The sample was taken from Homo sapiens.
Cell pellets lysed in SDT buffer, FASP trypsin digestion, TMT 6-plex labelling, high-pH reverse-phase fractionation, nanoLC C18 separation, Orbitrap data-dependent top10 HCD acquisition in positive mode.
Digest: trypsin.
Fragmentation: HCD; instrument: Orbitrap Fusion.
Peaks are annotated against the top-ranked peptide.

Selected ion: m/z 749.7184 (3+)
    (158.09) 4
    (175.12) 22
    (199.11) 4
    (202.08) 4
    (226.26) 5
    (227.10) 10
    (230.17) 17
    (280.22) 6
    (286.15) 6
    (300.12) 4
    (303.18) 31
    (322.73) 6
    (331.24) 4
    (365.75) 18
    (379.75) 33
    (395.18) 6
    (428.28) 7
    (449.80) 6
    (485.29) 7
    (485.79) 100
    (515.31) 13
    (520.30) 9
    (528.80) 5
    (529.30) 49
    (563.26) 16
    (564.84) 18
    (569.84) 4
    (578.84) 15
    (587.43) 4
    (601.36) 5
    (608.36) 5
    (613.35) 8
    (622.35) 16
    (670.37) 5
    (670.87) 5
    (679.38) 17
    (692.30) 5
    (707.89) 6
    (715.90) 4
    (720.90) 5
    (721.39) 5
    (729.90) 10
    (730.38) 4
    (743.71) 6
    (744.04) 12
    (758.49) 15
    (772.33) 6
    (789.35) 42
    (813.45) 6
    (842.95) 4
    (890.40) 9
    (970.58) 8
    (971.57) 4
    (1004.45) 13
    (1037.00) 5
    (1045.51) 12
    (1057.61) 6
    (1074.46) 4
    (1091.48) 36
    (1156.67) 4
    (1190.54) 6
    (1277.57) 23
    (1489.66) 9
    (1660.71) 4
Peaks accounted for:
mz,ion
485.79,b5^2
529.30,b6^2
789.35,y6
1091.48,y9
379.75,b3^2
303.18,y2
1277.57,y11
175.12,y1
679.38,b9^2
230.17,intact tag
563.26,y4
622.35,b8^2
758.49,b3
578.84,b7^2
1004.45,y8
744.04,p-NH3^3
227.10,PE internal
729.90,b10^2
1489.66,y13
890.40,y7
520.30,b6-H2O^2
613.35,b8-H2O^2
428.28,b4^2
395.18,y6^2
772.33,y6-NH3
1190.54,y10
1057.61,b6
322.73,b2^2
286.15,y2-NH3
743.71,p-H2O^3
670.87,b9-NH3^2
692.30,y5
721.39,b10-H2O^2 isotope
670.37,b9-H2O^2
720.90,b10-H2O^2
199.11,TP internal
1074.46,y9-NH3
587.43,b1
158.09,y1-NH3
300.12,PDS internal
842.95,b12^2
202.08,SN internal
1660.71,y15
1156.67,b7
Proposed peptide: [+229.1629]-K[+229.1629]GNPDSVSNTPEMEQR
P(correct): 0.99
Modifications: a TMT 6/10/11-plex tag on the N-terminus and a TMT 6/10/11-plex tag on K1; Elemental formula: C87[13C]8H157N25[15N]2O33S; Monoisotopic mass: 2246.1367 Da; Precursor mass error: -1.5 ppm; Matched intensity: 81%; Cleavages seen: 14 of 15; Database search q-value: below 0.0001; Protein: Nuclear valosin-containing protein-like (NVL, O15381); Location: 129-144; Protein's organism: Homo sapiens; Measured neutral mass: 2246.133 Da